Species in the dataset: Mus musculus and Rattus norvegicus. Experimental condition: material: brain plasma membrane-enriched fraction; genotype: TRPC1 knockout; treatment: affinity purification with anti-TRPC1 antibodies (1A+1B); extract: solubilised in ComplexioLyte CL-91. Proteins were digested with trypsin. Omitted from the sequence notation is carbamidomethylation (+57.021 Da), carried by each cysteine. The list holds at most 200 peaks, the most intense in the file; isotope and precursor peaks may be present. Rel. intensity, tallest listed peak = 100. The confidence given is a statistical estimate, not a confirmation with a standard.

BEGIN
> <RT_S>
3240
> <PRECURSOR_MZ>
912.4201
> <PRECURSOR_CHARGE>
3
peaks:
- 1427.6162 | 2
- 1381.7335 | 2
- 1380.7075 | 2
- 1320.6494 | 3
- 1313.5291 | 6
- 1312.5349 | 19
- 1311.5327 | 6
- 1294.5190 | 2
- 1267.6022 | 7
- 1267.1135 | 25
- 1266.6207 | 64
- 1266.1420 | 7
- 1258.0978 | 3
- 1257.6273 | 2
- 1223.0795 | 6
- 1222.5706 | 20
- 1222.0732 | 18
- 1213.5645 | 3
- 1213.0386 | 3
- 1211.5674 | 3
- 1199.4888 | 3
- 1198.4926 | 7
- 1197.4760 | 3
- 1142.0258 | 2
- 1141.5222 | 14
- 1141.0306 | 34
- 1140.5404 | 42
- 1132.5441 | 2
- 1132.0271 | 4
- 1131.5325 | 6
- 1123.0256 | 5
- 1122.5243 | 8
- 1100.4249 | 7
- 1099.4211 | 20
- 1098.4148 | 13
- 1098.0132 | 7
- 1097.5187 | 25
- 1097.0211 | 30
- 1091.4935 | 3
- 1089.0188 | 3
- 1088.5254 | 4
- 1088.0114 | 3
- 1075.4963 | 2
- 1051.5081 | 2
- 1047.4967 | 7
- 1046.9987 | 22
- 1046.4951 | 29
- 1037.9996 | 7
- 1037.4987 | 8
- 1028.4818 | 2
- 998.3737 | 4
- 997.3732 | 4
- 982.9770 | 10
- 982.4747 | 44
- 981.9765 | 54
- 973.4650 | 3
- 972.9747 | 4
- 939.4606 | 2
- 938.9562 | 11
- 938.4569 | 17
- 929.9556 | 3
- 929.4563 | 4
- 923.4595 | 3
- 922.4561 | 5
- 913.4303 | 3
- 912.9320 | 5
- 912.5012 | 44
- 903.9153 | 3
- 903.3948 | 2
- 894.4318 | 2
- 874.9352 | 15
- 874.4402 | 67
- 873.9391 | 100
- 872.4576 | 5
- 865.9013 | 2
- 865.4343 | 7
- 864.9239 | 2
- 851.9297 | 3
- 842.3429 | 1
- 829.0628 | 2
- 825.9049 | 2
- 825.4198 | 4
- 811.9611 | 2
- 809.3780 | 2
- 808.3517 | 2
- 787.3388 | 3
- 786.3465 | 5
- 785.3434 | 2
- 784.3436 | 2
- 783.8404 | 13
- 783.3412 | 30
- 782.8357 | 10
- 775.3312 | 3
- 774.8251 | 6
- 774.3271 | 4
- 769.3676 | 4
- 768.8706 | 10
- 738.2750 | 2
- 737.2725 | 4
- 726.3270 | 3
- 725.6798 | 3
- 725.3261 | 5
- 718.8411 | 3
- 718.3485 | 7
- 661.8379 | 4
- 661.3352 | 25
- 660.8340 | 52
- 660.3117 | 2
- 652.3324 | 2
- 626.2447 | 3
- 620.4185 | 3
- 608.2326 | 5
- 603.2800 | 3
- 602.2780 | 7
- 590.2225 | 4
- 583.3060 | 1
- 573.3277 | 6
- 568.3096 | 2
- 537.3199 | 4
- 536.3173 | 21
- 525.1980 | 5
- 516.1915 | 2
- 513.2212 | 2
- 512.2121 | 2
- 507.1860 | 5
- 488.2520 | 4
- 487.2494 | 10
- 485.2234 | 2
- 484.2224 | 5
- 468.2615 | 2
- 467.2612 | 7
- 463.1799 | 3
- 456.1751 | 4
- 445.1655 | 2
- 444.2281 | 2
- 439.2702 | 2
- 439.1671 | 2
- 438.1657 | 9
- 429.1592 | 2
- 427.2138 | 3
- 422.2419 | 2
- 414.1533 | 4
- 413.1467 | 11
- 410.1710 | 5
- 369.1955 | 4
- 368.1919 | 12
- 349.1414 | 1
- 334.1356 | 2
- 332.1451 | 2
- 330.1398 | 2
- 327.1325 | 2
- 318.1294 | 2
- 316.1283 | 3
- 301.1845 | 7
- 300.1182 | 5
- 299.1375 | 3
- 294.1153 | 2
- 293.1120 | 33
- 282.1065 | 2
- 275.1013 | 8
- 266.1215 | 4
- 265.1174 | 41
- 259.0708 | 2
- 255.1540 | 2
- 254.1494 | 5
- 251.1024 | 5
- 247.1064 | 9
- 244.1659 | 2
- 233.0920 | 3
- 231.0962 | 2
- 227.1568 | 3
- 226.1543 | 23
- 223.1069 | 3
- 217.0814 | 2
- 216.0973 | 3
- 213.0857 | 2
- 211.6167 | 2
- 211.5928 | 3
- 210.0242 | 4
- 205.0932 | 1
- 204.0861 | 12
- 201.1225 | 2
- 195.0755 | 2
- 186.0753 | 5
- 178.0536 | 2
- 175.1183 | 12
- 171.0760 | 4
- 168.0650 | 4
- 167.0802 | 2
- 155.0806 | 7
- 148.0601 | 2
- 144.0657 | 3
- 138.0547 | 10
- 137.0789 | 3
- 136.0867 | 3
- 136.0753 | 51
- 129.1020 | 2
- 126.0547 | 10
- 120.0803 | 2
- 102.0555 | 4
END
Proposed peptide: EYYSTESEPLTN(+0.98)GGQRPSSDTFLR (0.99)
PTMs: deamidation on N12; Elemental formula: C117H175N31O45; Error: +1.0 ppm; Cleavages seen: 13 of 23; Protein's organism: Mus musculus; Precursor neutral mass: 2734.238 Da
What each peak is: 873.9391 y16^2+, 874.4402 y16^2+ iso1, 981.9765 y18^2+, 660.8340 y12^2+, 136.0753 imm Y, 982.4747 y18^2+ iso1, 1140.5404 y21^2+, 265.1174 a2, 1141.0306 y21^2+ iso1, 293.1120 b2, 1097.0211 y20^2+, 1046.4951 y19^2+, 661.3352 y12^2+ iso1, 1097.5187 y20^2+ iso1, 1046.9987 y19^2+ iso1, 536.3173 y4, 1222.5706 y22^2+ iso1, 1222.0732 y22^2+, 938.4569 y17^2+, 874.9352 y16^2+ iso2, 1141.5222 y21^2+ iso2, 175.1183 y1, 938.9562 y17^2+ iso1, 768.8706 y14^2+, 982.9770 y18^2+ iso2, 438.1657 b3-H2O, 1037.4987 y19-H2O^2+, 275.1013 b2-H2O, 718.3485 y13^2+, 1098.0132 y20^2+ iso2, 1047.4967 y19^2+ iso2, 1037.9996 y19-H2O^2+ iso1, 1131.5325 y21-H2O^2+, 1223.0795 y22^2+ iso2, 922.4561 y8, 251.1024 internal YS, 525.1980 b4-H2O, 300.1182 internal STE-H2O, 1132.0271 y21-H2O^2+ iso1, 769.3676 y14^2+ iso1, 537.3199 y4 iso1, 266.1215 a2 iso1, 661.8379 y12^2+ iso2, 1088.5254 y20-H2O^2+ iso1, 102.0555 a1, 456.1751 b3, 972.9747 y18-H2O^2+, 929.4563 y17-H2O^2+, 233.0920 internal YS-H2O, 223.1069 internal YS-CO, 1320.6494 y12, 626.2447 b5-H2O, 973.4650 y18-H2O^2+ iso1, 1088.0114 y20-H2O^2+, 1213.5645 y22-NH3^2+, 718.8411 y13^2+ iso1, 299.1375 internal YY-CO, 137.0789 imm Y iso1, 929.9556 y17-H2O^2+ iso1, 427.2138 internal SEPL, 923.4595 y8 iso1, 1089.0188 y20-H2O^2+ iso2, 939.4606 y17^2+ iso2, 217.0814 internal ES, 231.0962 internal TE, 439.1671 b3-H2O iso1, 1132.5441 y21-H2O^2+ iso2, 318.1294 internal STE, 1142.0258 y21^2+ iso3, 294.1153 b2 iso1, 327.1325 internal YY, 120.0803 imm F, 213.0857 internal TE-H2O